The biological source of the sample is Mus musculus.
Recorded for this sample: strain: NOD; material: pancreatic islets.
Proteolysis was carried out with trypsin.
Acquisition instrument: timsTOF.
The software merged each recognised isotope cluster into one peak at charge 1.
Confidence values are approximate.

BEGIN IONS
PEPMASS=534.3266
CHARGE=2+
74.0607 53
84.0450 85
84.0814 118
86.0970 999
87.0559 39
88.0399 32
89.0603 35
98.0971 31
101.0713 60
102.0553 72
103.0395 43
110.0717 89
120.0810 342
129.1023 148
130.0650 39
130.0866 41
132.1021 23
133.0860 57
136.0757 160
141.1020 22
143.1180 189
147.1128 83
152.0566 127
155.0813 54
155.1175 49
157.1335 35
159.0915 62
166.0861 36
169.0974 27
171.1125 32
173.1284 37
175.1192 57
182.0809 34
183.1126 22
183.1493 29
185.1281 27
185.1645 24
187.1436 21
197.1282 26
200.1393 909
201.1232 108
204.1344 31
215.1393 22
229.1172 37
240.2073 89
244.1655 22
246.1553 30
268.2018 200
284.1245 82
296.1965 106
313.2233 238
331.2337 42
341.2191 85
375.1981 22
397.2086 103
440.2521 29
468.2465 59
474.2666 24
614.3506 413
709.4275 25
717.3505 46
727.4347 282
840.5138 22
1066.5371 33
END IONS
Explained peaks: 147.1128: y(1); 244.1655: y(2); 341.2191: y(3); 229.1172: b(2); 614.3506: b(5); 727.4347: b(6); 129.1023: y(1)-H2O; 130.0866: y(1)-NH3; 397.2086: b(3)-NH3; 709.4275: b(6)-H2O; 201.1232: a(2); 84.0814: Imm-K-NH3; 86.0970: Imm-L/I; 88.0399: Imm-D
Likeliest peptide: IDK(cam)SLLPPK, very low / (cam)-IDKSLLPPK, very low / NILLEPQIK, very low
Observed mass: 1066.639 Da